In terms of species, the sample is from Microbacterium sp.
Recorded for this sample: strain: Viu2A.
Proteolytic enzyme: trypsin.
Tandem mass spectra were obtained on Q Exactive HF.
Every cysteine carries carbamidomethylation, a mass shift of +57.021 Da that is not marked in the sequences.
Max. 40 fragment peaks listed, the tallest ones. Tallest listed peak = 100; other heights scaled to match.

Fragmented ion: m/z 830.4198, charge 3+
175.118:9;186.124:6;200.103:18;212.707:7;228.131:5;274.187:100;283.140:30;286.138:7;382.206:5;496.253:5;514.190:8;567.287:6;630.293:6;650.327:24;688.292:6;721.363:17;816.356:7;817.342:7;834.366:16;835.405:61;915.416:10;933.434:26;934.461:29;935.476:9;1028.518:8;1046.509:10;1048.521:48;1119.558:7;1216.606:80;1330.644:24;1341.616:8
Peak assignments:
  175.12 y1
  200.10 b2
  274.19 y2
  283.14 int(NPA)
  286.14 int(VGE)
  382.21 int(PANV)
  496.25 int(PANVN)
  567.29 int(PANVNA)
  630.29 b6-H2O
  650.33 y6
  688.29 b7-NH3
  721.36 y7
  816.36 b8-H2O
  817.34 b8-NH3
  834.37 b8
  835.41 y8
  915.42 b9-H2O
  933.43 b9
  934.46 y9
  1028.52 b10-H2O
  1046.51 b10
  1048.52 y10
  1119.56 y11
  1216.61 y12
  1330.64 y13
What it could be: {"QAFDSVGEVLLNPANVNAGFGDVR": "99%"}
Modifications: none
Chemical formula: C109H169N31O36
Calculated mass: 2488.2347 Da
Explained intensity: 93%
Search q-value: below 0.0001
Observed mass: 2488.238 Da